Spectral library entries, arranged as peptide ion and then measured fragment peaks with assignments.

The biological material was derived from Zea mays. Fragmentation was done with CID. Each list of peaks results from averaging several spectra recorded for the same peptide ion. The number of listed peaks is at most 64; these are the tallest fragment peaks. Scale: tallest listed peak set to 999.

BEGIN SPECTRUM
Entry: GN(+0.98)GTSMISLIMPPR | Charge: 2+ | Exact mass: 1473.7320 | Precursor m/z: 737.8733
m/z         Intensität  Zuordnung
313.10      107
369.22      565         y(3)
455.18      111
473.19      74
500.26      316         y(4)
513.17      115
531.18      189         b(6)-18
549.19      143         b(6)
613.34      365         y(5)
616.27      90
634.28      190         a(7)
644.26      159         b(7)-18
662.27      176         b(7)
674.81      143
689.85      198
719.85      86
720.35      145
726.42      258         y(6)
729.86      121
730.39      75
731.29      80          b(8)-18
749.30      91          b(8)
796.41      79
813.45      999         y(7)
816.42      111
834.40      175         a(9)
844.38      103         b(9)-18
862.39      127         b(9)
926.54      617         y(8)
928.53      120
957.45      68          b(10)-18
975.46      112         b(10)
1025.52     60
1026.53     86
1043.55     60
1057.58     243         y(9)
1106.51     109         b(11)
1126.59     60          y(10)-18
1144.61     175         y(10)
END SPECTRUM
Reliability: very high

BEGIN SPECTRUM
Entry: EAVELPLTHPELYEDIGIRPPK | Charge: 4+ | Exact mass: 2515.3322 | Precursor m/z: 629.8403
m/z         Intensität  Zuordnung
282.14      92          b(3)-18
411.18      137         b(4)-18
429.19      74          b(4)
497.31      127         y(4)
598.28      218
610.39      161         y(5)
646.33      153
647.33      160
659.02      495         y(17)^3
667.41      999         y(6)
675.34      95          internal PLTHPE
696.71      144         y(18)^3
702.35      193
703.35      294
704.35      352
747.31      96          internal PELYED
763.90      263         y(13)^2
780.50      257         y(7)
789.42      89
815.43      92
816.44      183
817.44      267
817.92      96
832.43      105         y(14)^2
832.94      117         y(14)^2+i
882.95      115         y(15)^2
895.52      324         y(8)
940.00      84
945.48      154
946.48      235
951.48      101
988.02      410         y(17)^2
1024.57     136         y(9)
1044.55     170
1045.55     305
1195.55     168
END SPECTRUM
Reliability: very high

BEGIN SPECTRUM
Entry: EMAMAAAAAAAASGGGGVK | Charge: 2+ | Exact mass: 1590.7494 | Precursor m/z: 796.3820
m/z         Intensität  Zuordnung
261.09      65          b(2)
314.11      107         b(3)-18
332.12      190         b(3)
405.15      68          internal MAMA
435.17      50
445.15      248         b(4)-18
458.20      135
474.26      143         y(6)
476.20      131
506.20      77
516.18      167         b(5)-18
529.24      122
545.23      263
561.29      162         y(7)
587.22      209         b(6)-18
605.23      369         b(6)
607.24      120
632.34      251         y(8)
658.27      65          b(7)-18
659.25      70
676.27      349         b(7)
687.30      69
703.37      632         y(9)
724.82      62
749.32      118
774.40      556         y(10)
818.36      78
819.34      212
845.44      977         y(11)
916.47      999         y(12)
960.42      56          b(11)
987.51      541         y(13)
1058.55     747         y(14)
1129.58     438         y(15)
1130.60     225         y(15)+i
1260.62     122         y(16)
1331.66     60          y(17)
END SPECTRUM
Reliability: very high